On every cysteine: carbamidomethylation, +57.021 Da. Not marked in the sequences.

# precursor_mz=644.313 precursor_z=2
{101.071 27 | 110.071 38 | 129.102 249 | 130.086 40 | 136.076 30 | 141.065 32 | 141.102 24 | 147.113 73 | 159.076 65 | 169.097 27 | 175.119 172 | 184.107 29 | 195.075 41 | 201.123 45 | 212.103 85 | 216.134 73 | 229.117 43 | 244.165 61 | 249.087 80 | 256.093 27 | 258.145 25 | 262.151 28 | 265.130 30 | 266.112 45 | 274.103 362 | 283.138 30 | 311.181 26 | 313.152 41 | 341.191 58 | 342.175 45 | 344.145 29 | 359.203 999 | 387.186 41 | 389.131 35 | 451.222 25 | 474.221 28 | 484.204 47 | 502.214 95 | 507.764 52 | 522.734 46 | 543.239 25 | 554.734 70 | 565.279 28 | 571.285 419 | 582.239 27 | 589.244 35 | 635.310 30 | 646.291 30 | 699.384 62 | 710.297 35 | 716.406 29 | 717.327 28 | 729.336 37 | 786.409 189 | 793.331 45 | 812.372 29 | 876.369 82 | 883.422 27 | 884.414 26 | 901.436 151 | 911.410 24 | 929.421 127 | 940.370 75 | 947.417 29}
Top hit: TGDLDSKPDPSR - firm, 99%
Modified residues: none
Formula: C52H86N16O22
Explained intensity: 68%
Cleavages seen: 9 of 11
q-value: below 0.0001
Protein match: Microtubule cross-linking factor 2 (MTCL2, O94964)
Taxon: Homo sapiens
Precursor neutral mass: 1286.611 Da
Order not shown by the fragments: T1-G2, P8-D9
Ion assignments:
{101.071 27 = ? | 110.071 38 = ? | 129.102 249 = ? | 130.086 40 = ? | 136.076 30 = ? | 141.065 32 = b2-H2O | 141.102 24 = ? | 147.113 73 = ? | 159.076 65 = b2 | 169.097 27 = ? | 175.119 172 = y1 | 184.107 29 = ? | 195.075 41 = ? | 201.123 45 = internal DL-CO | 212.103 85 = ? | 216.134 73 = internal SK | 229.117 43 = internal DL | 244.165 61 = ? | 249.087 80 = ? | 256.093 27 = b3-H2O | 258.145 25 = ? | 262.151 28 = y2 | 265.130 30 = ? | 266.112 45 = ? | 274.103 362 = b3 | 283.138 30 = ? | 311.181 26 = ? | 313.152 41 = ? | 341.191 58 = y3-H2O | 342.175 45 = y3-NH3 | 344.145 29 = internal DLD | 359.203 999 = y3 | 387.186 41 = b4 | 389.131 35 = ? | 451.222 25 = y8++ | 474.221 28 = a5 | 484.204 47 = b5-H2O | 502.214 95 = b5 | 507.764 52 = y9++ | 522.734 46 = ? | 543.239 25 = ? | 554.734 70 = ? | 565.279 28 = y10++ | 571.285 419 = y5 | 582.239 27 = ? | 589.244 35 = b6 | 635.310 30 = precursor-H2O++ | 646.291 30 = ? | 699.384 62 = y6 | 710.297 35 = ? | 716.406 29 = ? | 717.327 28 = ? | 729.336 37 = ? | 786.409 189 = y7 | 793.331 45 = ? | 812.372 29 = ? | 876.369 82 = ? | 883.422 27 = y8-H2O | 884.414 26 = y8-NH3 | 901.436 151 = y8 | 911.410 24 = b9-H2O | 929.421 127 = b9 | 940.370 75 = ? | 947.417 29 = ?}

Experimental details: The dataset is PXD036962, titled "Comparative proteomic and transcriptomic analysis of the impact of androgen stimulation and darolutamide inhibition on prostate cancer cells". Sampled organism(s): Homo sapiens. Conditions of this sample: strain: VCaP; material: prostate cancer cell line. Protease used: trypsin. Measured on Q Exactive Plus (HCD).